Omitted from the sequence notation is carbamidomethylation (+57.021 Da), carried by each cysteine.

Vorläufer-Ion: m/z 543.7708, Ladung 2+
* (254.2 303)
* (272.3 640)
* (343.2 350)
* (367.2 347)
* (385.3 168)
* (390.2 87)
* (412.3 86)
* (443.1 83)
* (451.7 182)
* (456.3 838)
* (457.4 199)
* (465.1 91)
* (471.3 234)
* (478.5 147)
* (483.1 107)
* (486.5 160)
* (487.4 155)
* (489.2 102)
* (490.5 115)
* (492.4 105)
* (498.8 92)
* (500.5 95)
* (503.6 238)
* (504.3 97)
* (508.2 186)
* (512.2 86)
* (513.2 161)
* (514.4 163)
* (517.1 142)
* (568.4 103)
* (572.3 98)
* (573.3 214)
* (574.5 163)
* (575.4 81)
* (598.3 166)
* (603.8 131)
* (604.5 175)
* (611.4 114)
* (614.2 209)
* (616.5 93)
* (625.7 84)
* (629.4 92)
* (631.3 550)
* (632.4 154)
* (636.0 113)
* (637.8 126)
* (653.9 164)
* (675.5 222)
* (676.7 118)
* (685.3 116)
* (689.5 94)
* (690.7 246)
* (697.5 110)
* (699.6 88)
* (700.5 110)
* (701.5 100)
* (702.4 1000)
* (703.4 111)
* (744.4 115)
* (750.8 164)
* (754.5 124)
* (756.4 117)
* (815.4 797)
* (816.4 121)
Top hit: DGCLGALQPR [85%] / DGCLGAQLPR [10%]
The order of two neighbouring residues is in doubt.
PTMs: only the fixed ones
Molecular formula: C44H75N15O15S
Calculated mass: 1085.5288 Da
Backbone bonds with an ion: 3 of 9
Protein match: Radial spoke head 3 (RSPH3, A0A8V0XMF5)
Neutral mass: 1085.527 Da
Stretches of unproven order: D1-C3, L4-A6, L7-Q8, P9-R10
Fragment annotation (first sequence):
  272.3 y2
  513.2 y4
  754.5 y7
  815.4 b8
  254.2 y2-H2O
  816.4 b8 iso1

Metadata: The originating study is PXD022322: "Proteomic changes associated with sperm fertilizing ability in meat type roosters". Biological source: Gallus gallus. Peptides were generated by digestion with trypsin. Run on LTQ Orbitrap Velos. MS2 resolution: low (0.5 m/z tolerance).